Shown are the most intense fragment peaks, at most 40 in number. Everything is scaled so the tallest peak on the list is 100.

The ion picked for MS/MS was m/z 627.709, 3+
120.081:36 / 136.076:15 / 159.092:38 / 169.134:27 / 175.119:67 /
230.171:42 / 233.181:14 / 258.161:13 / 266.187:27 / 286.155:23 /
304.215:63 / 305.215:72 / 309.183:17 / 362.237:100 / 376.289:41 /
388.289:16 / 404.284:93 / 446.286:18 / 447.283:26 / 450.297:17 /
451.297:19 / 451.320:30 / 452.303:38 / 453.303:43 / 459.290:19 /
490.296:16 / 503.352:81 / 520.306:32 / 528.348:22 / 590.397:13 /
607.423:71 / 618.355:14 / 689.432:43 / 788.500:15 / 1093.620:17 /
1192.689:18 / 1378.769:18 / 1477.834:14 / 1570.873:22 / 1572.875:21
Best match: (+304.21)-VVWVEELDK(+304.21)R
ID confidence: 50%
Close rivals: (+304.21)-VVWVEEIDK(+304.21)R - 50%
Labelled peaks under the best match:
120.081:36 (unknown) / 136.076:15 (unknown) / 159.092:38 (Imm-W) / 169.134:27 (unknown) / 175.119:67 (y1) /
230.171:42 (unknown) / 233.181:14 (unknown) / 258.161:13 (internal-VW-CO) / 266.187:27 (unknown) / 286.155:23 (internal-VW) /
304.215:63 (y2²⁺) / 305.215:72 (intact tag) / 309.183:17 (unknown) / 362.237:100 (unknown) / 376.289:41 (a1) /
388.289:16 (unknown) / 404.284:93 (b1) / 446.286:18 (unknown) / 447.283:26 (unknown) / 450.297:17 (unknown) /
451.297:19 (unknown) / 451.320:30 (unknown) / 452.303:38 (unknown) / 453.303:43 (unknown) / 459.290:19 (unknown) /
490.296:16 (unknown) / 503.352:81 (b2) / 520.306:32 (unknown) / 528.348:22 (unknown) / 590.397:13 (y2-NH3) /
607.423:71 (y2) / 618.355:14 (unknown) / 689.432:43 (b3) / 788.500:15 (b4) / 1093.620:17 (y6) /
1192.689:18 (y7) / 1378.769:18 (y8) / 1477.834:14 (y9) / 1570.873:22 (unknown) / 1572.875:21 (unknown)

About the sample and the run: The sample was sourced from Rattus norvegicus. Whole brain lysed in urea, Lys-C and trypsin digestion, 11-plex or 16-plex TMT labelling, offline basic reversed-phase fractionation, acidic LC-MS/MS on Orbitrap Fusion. Sample details: material: whole brain. Proteins were cut into peptides with trypsin. These are HCD spectra acquired on Orbitrap Fusion.